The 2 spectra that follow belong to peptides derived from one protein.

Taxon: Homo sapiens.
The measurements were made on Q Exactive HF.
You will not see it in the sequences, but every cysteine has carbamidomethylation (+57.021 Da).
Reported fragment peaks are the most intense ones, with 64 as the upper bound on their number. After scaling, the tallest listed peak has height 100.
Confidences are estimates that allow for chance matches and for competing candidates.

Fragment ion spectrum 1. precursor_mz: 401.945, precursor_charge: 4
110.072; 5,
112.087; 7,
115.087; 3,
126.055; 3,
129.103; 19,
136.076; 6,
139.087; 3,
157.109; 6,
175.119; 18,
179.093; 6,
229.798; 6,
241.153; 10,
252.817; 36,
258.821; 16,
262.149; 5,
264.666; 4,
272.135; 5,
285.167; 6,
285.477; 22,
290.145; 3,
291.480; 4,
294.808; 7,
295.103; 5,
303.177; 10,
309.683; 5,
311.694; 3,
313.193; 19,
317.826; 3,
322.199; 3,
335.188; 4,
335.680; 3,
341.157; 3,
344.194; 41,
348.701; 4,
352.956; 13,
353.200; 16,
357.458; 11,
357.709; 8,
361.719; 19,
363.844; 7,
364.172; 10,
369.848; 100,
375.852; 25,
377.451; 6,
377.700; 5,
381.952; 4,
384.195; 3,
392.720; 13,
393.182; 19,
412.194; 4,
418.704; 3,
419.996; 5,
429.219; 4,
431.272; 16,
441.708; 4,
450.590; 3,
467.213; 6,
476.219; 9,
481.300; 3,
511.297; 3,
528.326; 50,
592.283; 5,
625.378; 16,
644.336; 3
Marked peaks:
* 175.119 = y1 +R
* 303.177 = y2 +Q
* 431.272 = y3 +K
* 528.326 = y4 +P
* 264.666 = y4^2
* 625.378 = y5 +P
* 313.193 = y5^2
* 361.719 = y6^2 +P
* 157.109 = b2^2 +RR
* 290.145 = b4^2 +VS[Phospho]
* 285.167 = y2-H2O
* 511.297 = y4-NH3
* 481.300 = b4-H3PO4
* 241.153 = b4-H3PO4^2
* 309.683 = b5-H3PO4^2
* 393.182 = b6-H3PO4^2
* 441.708 = b7-H3PO4^2
* 377.451 = parent-H3PO4^4
* 110.072 = imm H
* 112.087 = imm R-NH3
* 377.700 = parent-H3PO4^4 M+1
Sequence: RRVS[Phospho]HS[Phospho]PPPKQR
Reliability: 0.99

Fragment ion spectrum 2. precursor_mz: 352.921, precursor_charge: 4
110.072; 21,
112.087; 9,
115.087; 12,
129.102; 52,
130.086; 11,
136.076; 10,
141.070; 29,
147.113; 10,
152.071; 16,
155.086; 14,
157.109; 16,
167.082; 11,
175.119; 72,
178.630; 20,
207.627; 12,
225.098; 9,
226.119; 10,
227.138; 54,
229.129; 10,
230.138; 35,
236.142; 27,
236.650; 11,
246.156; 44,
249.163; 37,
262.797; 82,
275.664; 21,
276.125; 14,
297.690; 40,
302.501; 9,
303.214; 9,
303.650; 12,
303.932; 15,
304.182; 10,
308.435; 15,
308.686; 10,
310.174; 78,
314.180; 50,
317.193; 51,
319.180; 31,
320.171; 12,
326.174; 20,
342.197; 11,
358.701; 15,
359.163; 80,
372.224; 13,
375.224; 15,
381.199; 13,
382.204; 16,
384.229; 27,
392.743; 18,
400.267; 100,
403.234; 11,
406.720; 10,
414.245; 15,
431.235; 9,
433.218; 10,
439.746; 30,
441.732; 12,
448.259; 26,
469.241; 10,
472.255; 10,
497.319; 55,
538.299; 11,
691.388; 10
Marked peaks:
* 175.119 = y1 +R
* 303.214 = y2 +K
* 400.267 = y3 +P
* 497.319 = y4 +P
* 249.163 = y4^2
* 297.690 = y5^2 +P
* 157.109 = b2^2 +RR
* 276.125 = b4^2 +AS[Phospho]
* 227.138 = b4-H3PO4^2
* 275.664 = b5-H3PO4^2
* 359.163 = b6-H3PO4^2
* 112.087 = imm R-NH3
Sequence: RRAS[Phospho]PS[Phospho]PPPKR
Reliability: 0.99

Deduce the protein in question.
Serine/arginine repetitive matrix protein 1 (SRRM1, Q8IYB3).

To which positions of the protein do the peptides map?
RRASPSPPPKR (623-633), RRVSHSPPPKQR (633-644).

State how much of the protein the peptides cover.
That is 22 of 904 residues, so 2%.